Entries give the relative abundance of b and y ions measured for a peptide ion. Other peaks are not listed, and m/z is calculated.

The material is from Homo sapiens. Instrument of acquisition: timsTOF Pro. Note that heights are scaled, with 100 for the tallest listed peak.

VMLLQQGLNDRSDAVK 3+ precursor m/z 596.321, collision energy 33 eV
Masse 344.200, Int. 78 b3
Masse 537.781, Int. 50 y10++
Masse 601.810, Int. 51 y11++
Masse 665.839, Int. 46 y12++
Masse 722.381, Int. 100 y13++
Masse 770.423, Int. 53 b7
Masse 778.923, Int. 52 y14++
Masse 1017.532, Int. 24 y9
Masse 1074.554, Int. 17 y10

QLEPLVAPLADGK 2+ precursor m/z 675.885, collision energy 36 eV
Masse 242.150, Int. 100 b2
Masse 319.161, Int. 72 y3
Masse 390.198, Int. 91 y4
Masse 503.282, Int. 54 y5
Masse 581.329, Int. 78 b5
Masse 600.335, Int. 98 y6
Masse 671.372, Int. 93 y7
Masse 680.398, Int. 50 b6
Masse 770.441, Int. 67 y8
Masse 980.578, Int. 54 y10
Masse 1109.620, Int. 99 y11
Masse 1222.704, Int. 44 y12

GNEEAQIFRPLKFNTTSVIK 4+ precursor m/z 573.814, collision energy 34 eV
Masse 260.197, Int. 95 y2
Masse 446.297, Int. 63 y4
Masse 547.345, Int. 88 y5
Masse 702.422, Int. 82 y12++
Masse 762.436, Int. 97 y7
Masse 775.956, Int. 100 y13++
Masse 832.498, Int. 36 y14++
Masse 909.504, Int. 40 y8
Masse 932.046, Int. 79 y16++
Masse 1247.736, Int. 41 y11

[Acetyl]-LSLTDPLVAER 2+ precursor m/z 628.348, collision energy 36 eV
Masse 356.218, Int. 100 b3
Masse 457.266, Int. 92 b4
Masse 474.267, Int. 45 y4
Masse 587.351, Int. 46 y5
Masse 782.429, Int. 44 b7
Masse 799.431, Int. 16 y7
Masse 1081.578, Int. 16 b10

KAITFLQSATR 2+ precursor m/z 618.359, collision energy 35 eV
Masse 313.223, Int. 49 b3
Masse 347.204, Int. 47 y3
Masse 414.271, Int. 54 b4
Masse 434.236, Int. 43 y4
Masse 561.340, Int. 56 b5
Masse 562.294, Int. 62 y5
Masse 674.424, Int. 11 b6
Masse 675.378, Int. 70 y6
Masse 802.482, Int. 40 b7
Masse 822.447, Int. 54 y7
Masse 923.495, Int. 100 y8
Masse 960.551, Int. 22 b9
Masse 1036.579, Int. 66 y9
Masse 1107.616, Int. 65 y10

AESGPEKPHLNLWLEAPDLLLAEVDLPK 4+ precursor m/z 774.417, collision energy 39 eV
Masse 244.166, Int. 58 y2
Masse 357.250, Int. 95 y3
Masse 442.758, Int. 92 y8++
Masse 472.277, Int. 55 y4
Masse 571.345, Int. 38 y5
Masse 580.788, Int. 70 b11++
Masse 637.330, Int. 71 b12++
Masse 700.388, Int. 60 y6
Masse 730.370, Int. 67 b13++
Masse 771.425, Int. 48 y7
Masse 786.912, Int. 97 b14++
Masse 796.384, Int. 47 b8
Masse 851.433, Int. 88 b15++
Masse 884.509, Int. 50 y8
Masse 886.952, Int. 100 b16++
Masse 992.992, Int. 43 b18++
Masse 997.593, Int. 100 y9
Masse 1106.076, Int. 51 b20++
Masse 1160.569, Int. 49 b11
Masse 1162.618, Int. 52 b21++

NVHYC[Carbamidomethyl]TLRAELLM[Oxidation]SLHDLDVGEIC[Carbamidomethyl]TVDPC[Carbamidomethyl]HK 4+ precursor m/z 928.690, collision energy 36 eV
Masse 622.796, Int. 81 b10++
Masse 679.338, Int. 69 b11++
Masse 852.913, Int. 100 b14++
Masse 856.398, Int. 88 y7
Masse 879.395, Int. 69 y15++
Masse 1121.500, Int. 90 y19++
Masse 1178.042, Int. 86 y20++
Masse 1244.584, Int. 52 b10
Masse 1292.120, Int. 76 b22++

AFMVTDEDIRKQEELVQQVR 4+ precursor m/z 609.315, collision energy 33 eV
Masse 530.305, Int. 44 y4
Masse 628.852, Int. 72 y10++
Masse 629.373, Int. 63 y5
Masse 742.457, Int. 37 y6
Masse 763.444, Int. 100 y12++
Masse 820.958, Int. 96 y13++
Masse 885.479, Int. 86 y14++
Masse 942.992, Int. 48 y15++
Masse 993.516, Int. 75 y16++
Masse 1043.050, Int. 73 y17++
Masse 1108.571, Int. 25 y18++
Masse 1128.601, Int. 22 y9

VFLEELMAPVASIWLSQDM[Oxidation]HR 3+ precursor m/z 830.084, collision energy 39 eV
Masse 247.144, Int. 42 b2
Masse 360.228, Int. 39 b3
Masse 459.213, Int. 21 y3
Masse 489.271, Int. 36 b4
Masse 574.240, Int. 45 y4
Masse 618.313, Int. 49 b5
Masse 680.327, Int. 56 y11++
Masse 702.299, Int. 33 y5
Masse 731.397, Int. 25 b6
Masse 778.388, Int. 58 y13++
Masse 789.331, Int. 33 y6
Masse 813.906, Int. 100 y14++
Masse 879.427, Int. 69 y15++
Masse 902.415, Int. 50 y7
Masse 933.475, Int. 25 b8
Masse 935.969, Int. 40 y16++
Masse 1000.490, Int. 51 y17++
Masse 1065.011, Int. 38 y18++
Masse 1088.494, Int. 21 y8
Masse 1288.610, Int. 23 y10
Masse 1555.769, Int. 17 y13

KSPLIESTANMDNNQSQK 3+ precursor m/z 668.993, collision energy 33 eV
Masse 426.271, Int. 37 b4
Masse 539.355, Int. 53 b5
Masse 575.251, Int. 100 y10++
Masse 604.305, Int. 75 y5
Masse 668.398, Int. 63 b6
Masse 718.348, Int. 27 y6
Masse 755.430, Int. 53 b7
Masse 758.359, Int. 58 b14++
Masse 833.375, Int. 83 y7
Masse 856.477, Int. 19 b8
Masse 927.515, Int. 50 b9
Masse 964.415, Int. 9 y8
Masse 1041.557, Int. 38 b10
Masse 1078.458, Int. 43 y9
Masse 1287.625, Int. 27 b12

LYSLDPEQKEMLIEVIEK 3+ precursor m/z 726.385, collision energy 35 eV
Masse 277.155, Int. 78 b2
Masse 364.187, Int. 100 b3
Masse 389.239, Int. 94 y3
Masse 488.308, Int. 41 y4
Masse 592.298, Int. 33 b5
Masse 616.352, Int. 15 y10++
Masse 617.350, Int. 37 y5
Masse 680.381, Int. 44 y11++
Masse 730.435, Int. 49 y6
Masse 744.903, Int. 78 y12++
Masse 793.429, Int. 89 y13++
Masse 850.942, Int. 67 y14++
Masse 894.958, Int. 70 b15++
Masse 907.484, Int. 45 y15++
Masse 951.000, Int. 75 y16++
Masse 951.500, Int. 62 b16++
Masse 1032.532, Int. 80 y17++
Masse 1103.602, Int. 49 y9